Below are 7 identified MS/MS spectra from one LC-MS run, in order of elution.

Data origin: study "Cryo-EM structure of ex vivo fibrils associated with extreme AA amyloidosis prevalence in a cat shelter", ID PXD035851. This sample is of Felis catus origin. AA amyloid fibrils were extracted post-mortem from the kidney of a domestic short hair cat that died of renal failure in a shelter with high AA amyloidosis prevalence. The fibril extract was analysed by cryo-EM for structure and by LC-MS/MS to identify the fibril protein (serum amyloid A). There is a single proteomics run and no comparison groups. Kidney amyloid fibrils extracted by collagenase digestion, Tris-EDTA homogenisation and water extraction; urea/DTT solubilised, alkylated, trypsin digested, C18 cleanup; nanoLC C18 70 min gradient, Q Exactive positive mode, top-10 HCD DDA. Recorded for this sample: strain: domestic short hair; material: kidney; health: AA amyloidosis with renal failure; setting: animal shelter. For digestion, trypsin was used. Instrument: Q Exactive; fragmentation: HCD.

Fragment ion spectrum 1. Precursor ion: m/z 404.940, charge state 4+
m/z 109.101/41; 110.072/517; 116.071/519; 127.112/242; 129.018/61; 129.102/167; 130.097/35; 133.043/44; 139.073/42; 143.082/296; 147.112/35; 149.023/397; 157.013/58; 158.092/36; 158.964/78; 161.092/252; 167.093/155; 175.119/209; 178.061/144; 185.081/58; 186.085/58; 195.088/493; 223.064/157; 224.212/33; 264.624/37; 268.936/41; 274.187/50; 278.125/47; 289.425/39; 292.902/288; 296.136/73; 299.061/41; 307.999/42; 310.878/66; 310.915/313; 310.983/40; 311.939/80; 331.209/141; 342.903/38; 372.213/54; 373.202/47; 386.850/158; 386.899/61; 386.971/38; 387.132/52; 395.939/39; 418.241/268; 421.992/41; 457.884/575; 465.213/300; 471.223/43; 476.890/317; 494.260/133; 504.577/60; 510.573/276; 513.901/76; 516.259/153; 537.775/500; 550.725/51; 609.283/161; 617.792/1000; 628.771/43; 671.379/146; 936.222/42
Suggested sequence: STGHC(cam)SC(cam)RPGVSGVR (confidence 99%)
Mods: carbamidomethylation on C5 and carbamidomethylation on C7
Elemental formula: C62H105N25O22S2
Bond coverage: 12 of 14
Protein: Laminin subunit beta 2 (LAMB2, A0ABI8ASV9)
Position in protein: 1161-1175
Neutral mass: 1615.731 Da
Ions assigned:
- y1, 175.119
- y2, 274.187
- y3, 331.209
- y4, 418.241
- y7, 671.379
- y9++, 494.260
- y10++, 537.775
- y11++, 617.792
- y12+++, 457.884
- y13+++, 476.890
- y14+++, 510.573
- b10++, 550.725
- y1-NH3, 158.092
- y11-NH3++, 609.283
- a2, 161.092
- internal-GH-CO, 167.093
- internal-GH, 195.088
- internal-TGH-H2O, 278.125
- internal-TGH, 296.136
- H immonium, 110.072
- C(cam) immonium, 133.043

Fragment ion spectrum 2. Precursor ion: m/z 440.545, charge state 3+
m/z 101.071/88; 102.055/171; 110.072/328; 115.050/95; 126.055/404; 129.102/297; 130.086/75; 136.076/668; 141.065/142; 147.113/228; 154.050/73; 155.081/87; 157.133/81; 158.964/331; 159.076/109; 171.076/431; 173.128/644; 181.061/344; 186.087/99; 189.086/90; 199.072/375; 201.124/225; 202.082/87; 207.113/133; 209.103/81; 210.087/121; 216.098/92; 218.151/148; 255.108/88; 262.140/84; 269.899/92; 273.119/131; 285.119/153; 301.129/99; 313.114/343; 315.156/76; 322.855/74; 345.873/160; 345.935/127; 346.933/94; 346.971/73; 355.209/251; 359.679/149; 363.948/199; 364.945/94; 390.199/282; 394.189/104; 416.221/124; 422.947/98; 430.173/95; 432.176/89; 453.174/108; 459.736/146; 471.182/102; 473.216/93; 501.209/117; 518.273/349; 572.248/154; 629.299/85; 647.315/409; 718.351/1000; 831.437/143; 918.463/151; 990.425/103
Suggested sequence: ESGGASLAEYHAK (confidence 99%)
Mods: none
Elemental formula: C56H86N16O21
Bond coverage: 8 of 12
Protein: Apolipoprotein A-I (APOA1, A0ABI7YH13)
Position in protein: 256-268
Neutral mass: 1318.613 Da
Ions assigned:
- y1, 147.113
- y2, 218.151
- y3, 355.209
- y4, 518.273
- y5, 647.315
- y6, 718.351
- y6++, 359.679
- y7, 831.437
- y7++, 416.221
- y8, 918.463
- y8++, 459.736
- y1-H2O, 129.102
- y1-NH3, 130.086
- y2-NH3, 201.124
- y5-H2O, 629.299
- y5-H2O++, 315.156
- b2-H2O, 199.072
- b4-H2O, 313.114
- b6-H2O, 471.182
- a1, 102.055
- a2, 189.086
- internal-GG, 115.050
- internal-AS-H2O, 141.065
- internal-AS, 159.076
- internal-GGA, 186.087
- internal-SGG, 202.082
- internal-HA, 209.103
- internal-GAS, 216.098
- internal-SGGA, 273.119
- internal-YH, 301.129
- internal-EYH, 430.173
- internal-AEYH, 501.209
- H immonium, 110.072
- Y immonium, 136.076

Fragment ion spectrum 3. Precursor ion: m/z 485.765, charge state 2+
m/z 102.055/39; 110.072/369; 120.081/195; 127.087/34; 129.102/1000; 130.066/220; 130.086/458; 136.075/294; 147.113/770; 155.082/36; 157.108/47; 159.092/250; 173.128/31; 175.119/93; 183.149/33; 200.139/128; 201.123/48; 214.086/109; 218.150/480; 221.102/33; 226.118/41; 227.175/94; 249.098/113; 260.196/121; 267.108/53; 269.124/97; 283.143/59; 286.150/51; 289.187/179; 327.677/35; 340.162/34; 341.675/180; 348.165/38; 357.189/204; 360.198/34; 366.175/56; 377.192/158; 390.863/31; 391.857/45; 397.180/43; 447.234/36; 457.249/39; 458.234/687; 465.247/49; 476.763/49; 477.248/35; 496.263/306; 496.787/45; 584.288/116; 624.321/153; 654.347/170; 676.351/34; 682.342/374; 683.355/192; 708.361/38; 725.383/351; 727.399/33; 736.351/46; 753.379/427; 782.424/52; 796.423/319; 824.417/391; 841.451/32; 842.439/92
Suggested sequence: RGPGGAWAAK (confidence 90%)
Mods: none
Elemental formula: C43H67N15O11
Bond coverage: 4 of 9
Neutral mass: 969.515 Da
Ions assigned:
- y1, 147.113
- y2, 218.150
- y3, 289.187
- b6, 496.263
- b7, 682.342
- b7++, 341.675
- b8, 753.379
- b8++, 377.192
- b9, 824.417
- y1-H2O, 129.102
- y1-NH3, 130.086
- y2-H2O, 200.139
- y2-NH3, 201.123
- b8-NH3, 736.351
- a7, 654.347
- a8, 725.383
- a9, 796.423
- p-H2O++, 476.763
- p-NH3++, 477.248
- internal-GP-CO, 127.087
- internal-GP, 155.082
- internal-GPGG, 269.124
- W immonium, 159.092

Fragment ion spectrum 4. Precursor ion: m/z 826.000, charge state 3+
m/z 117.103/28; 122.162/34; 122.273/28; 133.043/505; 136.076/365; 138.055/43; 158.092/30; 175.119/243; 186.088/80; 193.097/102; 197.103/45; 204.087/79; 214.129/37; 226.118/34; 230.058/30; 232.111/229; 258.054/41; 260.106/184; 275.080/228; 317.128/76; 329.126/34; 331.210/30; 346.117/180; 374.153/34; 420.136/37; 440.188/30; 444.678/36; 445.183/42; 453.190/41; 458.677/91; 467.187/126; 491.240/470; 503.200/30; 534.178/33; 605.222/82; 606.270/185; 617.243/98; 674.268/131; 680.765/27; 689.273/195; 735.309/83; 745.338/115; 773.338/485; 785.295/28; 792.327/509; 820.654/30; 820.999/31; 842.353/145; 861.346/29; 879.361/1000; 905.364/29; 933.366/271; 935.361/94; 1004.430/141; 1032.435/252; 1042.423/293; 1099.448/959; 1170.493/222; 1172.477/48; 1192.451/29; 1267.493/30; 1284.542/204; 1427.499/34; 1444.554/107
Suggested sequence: GRC(cam)ENGVC(cam)VC(cam)NAGYSGEDC(cam)GVR (confidence 99%)
Mods: carbamidomethylation on C3, carbamidomethylation on C8, carbamidomethylation on C10 and carbamidomethylation on C19
Elemental formula: C94H150N34O37S4
Bond coverage: 19 of 21
Protein: Tenascin XB (TNXB, A0ABI7YZP1)
Position in protein: 442-463
Neutral mass: 2474.978 Da
Ions assigned:
- y1, 175.119
- y3, 331.210
- y4, 491.240
- y5, 606.270
- y6, 735.309
- y7, 792.327
- y8, 879.361
- y8++, 440.188
- y9, 1042.423
- y10, 1099.448
- y11, 1170.493
- y12, 1284.542
- y13, 1444.554
- b2, 214.129
- b3, 374.153
- b4, 503.200
- b5, 617.243
- b6, 674.268
- b7, 773.338
- b8, 933.366
- b8++, 467.187
- b9, 1032.435
- b10, 1192.451
- b12++, 689.273
- y1-NH3, 158.092
- y8-H2O, 861.346
- y12-NH3, 1267.493
- b2-NH3, 197.103
- b6-NH3++, 329.126
- b8-NH3++, 458.677
- b12-NH3++, 680.765
- a7, 745.338
- internal-NA, 186.088
- internal-VC(cam)-CO, 232.111
- internal-VC(cam), 260.106
- internal-C(cam)N, 275.080
- internal-GVC(cam), 317.128
- internal-C(cam)NA, 346.117
- internal-C(cam)VC(cam), 420.136
- internal-VC(cam)NA, 445.183
- internal-C(cam)VC(cam)N, 534.178
- C(cam) immonium, 133.043
- Y immonium, 136.076

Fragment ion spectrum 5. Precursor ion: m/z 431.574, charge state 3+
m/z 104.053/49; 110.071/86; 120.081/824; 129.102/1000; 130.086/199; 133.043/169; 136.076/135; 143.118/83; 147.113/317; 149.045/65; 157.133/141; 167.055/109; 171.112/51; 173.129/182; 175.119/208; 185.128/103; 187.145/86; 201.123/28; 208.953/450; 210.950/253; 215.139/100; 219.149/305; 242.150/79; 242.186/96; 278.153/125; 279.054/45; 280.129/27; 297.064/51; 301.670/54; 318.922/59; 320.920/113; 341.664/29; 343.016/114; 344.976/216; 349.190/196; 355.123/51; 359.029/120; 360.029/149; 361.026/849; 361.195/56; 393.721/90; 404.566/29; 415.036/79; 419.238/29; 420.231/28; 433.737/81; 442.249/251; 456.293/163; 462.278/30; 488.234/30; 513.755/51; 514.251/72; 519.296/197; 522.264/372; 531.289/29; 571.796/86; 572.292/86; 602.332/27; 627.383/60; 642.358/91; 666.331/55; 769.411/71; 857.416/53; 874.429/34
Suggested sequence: LKITGNM(ox)GLAMK (confidence 90%)
Mods: oxidation on M7
Elemental formula: C55H101N15O16S2
Bond coverage: 7 of 11
Protein: Sterol carrier protein 2 (SCP2, A0ABI7ZBT2)
Position in protein: 538-549
Neutral mass: 1291.700 Da
Ions assigned:
- y1, 147.113
- y2, 278.153
- y3, 349.190
- y4, 462.278
- y5, 519.296
- y6, 666.331
- b2, 242.186
- b6, 627.383
- y1-H2O, 129.102
- y1-NH3, 130.086
- y6-CH4SO, 602.332
- M immonium, 104.053

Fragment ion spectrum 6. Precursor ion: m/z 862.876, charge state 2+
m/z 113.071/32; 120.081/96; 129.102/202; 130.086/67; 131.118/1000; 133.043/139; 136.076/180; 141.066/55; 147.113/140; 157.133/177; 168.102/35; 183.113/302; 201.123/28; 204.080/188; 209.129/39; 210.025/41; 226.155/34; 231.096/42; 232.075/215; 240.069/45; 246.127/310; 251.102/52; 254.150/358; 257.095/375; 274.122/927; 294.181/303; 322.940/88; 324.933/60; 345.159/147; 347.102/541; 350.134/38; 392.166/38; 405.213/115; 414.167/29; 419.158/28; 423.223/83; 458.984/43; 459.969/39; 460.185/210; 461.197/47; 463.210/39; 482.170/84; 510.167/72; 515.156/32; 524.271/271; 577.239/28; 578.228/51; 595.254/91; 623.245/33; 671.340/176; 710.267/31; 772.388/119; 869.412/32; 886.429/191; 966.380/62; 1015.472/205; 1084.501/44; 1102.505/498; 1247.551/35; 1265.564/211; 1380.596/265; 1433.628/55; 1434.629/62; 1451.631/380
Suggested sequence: LC(cam)ADYSENTFTEFK (confidence 99%)
Mods: carbamidomethylation on C2
Elemental formula: C76H109N17O27S
Bond coverage: 12 of 13
Protein: Vitamin D-binding protein (GC, A0ABI7XRM3)
Position in protein: 406-419
Neutral mass: 1723.737 Da
Ions assigned:
- y1, 147.113
- y2, 294.181
- y3, 423.223
- y4, 524.271
- y5, 671.340
- y6, 772.388
- y7, 886.429
- y8, 1015.472
- y9, 1102.505
- y10, 1265.564
- y11, 1380.596
- y12, 1451.631
- b2, 274.122
- b3, 345.159
- b4, 460.185
- b5, 623.245
- y1-H2O, 129.102
- y1-NH3, 130.086
- y3-H2O, 405.213
- y9-H2O, 1084.501
- y10-H2O, 1247.551
- y12-H2O, 1433.628
- a2, 246.127
- a5, 595.254
- internal-C(cam)A-CO, 204.080
- internal-TE, 231.096
- internal-C(cam)A, 232.075
- internal-YS, 251.102
- internal-C(cam)AD, 347.102
- internal-ADY, 350.134
- internal-C(cam)ADY, 510.167
- F immonium, 120.081
- C(cam) immonium, 133.043
- Y immonium, 136.076
- y12-H2O 13C, 1434.629

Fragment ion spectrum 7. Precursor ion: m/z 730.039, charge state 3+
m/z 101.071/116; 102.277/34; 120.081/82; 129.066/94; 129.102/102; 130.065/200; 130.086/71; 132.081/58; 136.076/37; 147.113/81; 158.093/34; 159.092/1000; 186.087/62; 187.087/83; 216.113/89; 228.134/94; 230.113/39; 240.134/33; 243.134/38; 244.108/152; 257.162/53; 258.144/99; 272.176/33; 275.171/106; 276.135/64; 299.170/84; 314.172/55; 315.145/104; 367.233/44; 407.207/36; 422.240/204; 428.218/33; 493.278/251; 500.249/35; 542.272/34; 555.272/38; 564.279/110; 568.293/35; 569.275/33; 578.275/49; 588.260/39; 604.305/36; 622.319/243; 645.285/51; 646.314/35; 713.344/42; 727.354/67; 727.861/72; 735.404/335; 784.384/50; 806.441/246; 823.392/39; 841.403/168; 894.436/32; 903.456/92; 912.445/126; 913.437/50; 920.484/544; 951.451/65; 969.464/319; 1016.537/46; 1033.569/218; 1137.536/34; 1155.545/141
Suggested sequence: GATDDKGPVAGWLNALEAFQK (confidence 99%)
Mods: none
Elemental formula: C98H150N26O31
Bond coverage: 16 of 20
Protein: Cytosolic non-specific dipeptidase (CNDP2, A0ABI7X4T6)
Position in protein: 129-149
Neutral mass: 2187.095 Da
Ions assigned:
- y1, 147.113
- y2, 275.171
- y3, 422.240
- y4, 493.278
- y5, 622.319
- y6, 735.404
- y7, 806.441
- y8, 920.484
- y9, 1033.569
- b2, 129.066
- b3, 230.113
- b6, 588.260
- b7, 645.285
- b9, 841.403
- b10, 912.445
- b11, 969.464
- b12, 1155.545
- b12++, 578.275
- b15++, 727.354
- y1-H2O, 129.102
- y1-NH3, 130.086
- y2-H2O, 257.162
- y2-NH3, 258.144
- y5-H2O, 604.305
- y8-NH3, 903.456
- y9-NH3, 1016.537
- b9-H2O, 823.392
- b10-H2O, 894.436
- b11-H2O, 951.451
- b12-H2O, 1137.536
- b12-H2O++, 569.275
- a2, 101.071
- internal-NA-CO, 158.093
- internal-NA, 186.087
- internal-GW-CO, 216.113
- internal-LN, 228.134
- internal-LE, 243.134
- internal-GW, 244.108
- internal-FQ, 276.135
- internal-LNA, 299.170
- internal-ALE, 314.172
- internal-AGW, 315.145
- F immonium, 120.081
- W immonium, 159.092
- b15++ 13C, 727.861